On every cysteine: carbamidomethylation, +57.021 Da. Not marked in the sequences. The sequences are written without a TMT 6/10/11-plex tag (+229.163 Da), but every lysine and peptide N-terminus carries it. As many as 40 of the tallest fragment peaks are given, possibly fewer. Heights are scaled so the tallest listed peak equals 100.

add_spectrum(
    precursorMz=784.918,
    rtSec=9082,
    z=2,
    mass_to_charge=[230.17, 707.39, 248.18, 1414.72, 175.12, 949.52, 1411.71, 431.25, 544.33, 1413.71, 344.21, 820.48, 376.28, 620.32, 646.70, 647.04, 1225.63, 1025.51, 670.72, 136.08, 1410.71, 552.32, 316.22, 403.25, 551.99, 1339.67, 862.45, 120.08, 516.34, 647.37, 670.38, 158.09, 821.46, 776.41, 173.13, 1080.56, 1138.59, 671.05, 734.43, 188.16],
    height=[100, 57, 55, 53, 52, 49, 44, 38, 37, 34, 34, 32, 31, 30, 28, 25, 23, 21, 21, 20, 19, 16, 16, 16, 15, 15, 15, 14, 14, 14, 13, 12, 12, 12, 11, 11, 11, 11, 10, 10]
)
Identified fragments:
m/z 175.12: y1 +R
m/z 620.32: y5
m/z 862.45: y7 +LQ[Deamidated]
m/z 1025.51: y8 +Y
m/z 1138.59: y9 +L
m/z 1225.63: y10 +S
m/z 344.21: b1 +N
m/z 431.25: b2 +S
m/z 544.33: b3 +L
m/z 707.39: b4 +Y
m/z 820.48: b5 +L
m/z 949.52: b6 +Q[Deamidated]
m/z 1080.56: b7 +M
m/z 158.09: y1-NH3
m/z 316.22: a1
m/z 403.25: a2
m/z 516.34: a3
m/z 776.41: p-NH3²⁺
m/z 136.08: imm(Y)
m/z 230.17: whole tag
Best match: NSLYLQ[Deamidated]MNSLR (0.98)
Molecular formula: C65[13C]4H114N17[15N]O21S
Theoretical neutral mass: 1567.8231 Da
Intensity explained: 57%
Precursor neutral mass: 1567.821 Da
Order not fixed by the main ion series: N8-L10

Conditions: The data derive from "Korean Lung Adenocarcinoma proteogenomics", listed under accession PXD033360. Sample organism: Homo sapiens. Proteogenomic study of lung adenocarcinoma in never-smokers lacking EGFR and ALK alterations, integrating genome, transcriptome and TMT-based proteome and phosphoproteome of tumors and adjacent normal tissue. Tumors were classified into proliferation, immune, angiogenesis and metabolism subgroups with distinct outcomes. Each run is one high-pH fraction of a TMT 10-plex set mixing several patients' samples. Conditions of this sample: material: lung tissue; clinical group: never-smoker lung adenocarcinoma without EGFR or ALK alteration; extract: tryptic peptides, high-pH reversed-phase fraction, global proteome; fraction: 23. Cleavage enzyme: trypsin. Measured on Q Exactive (HCD).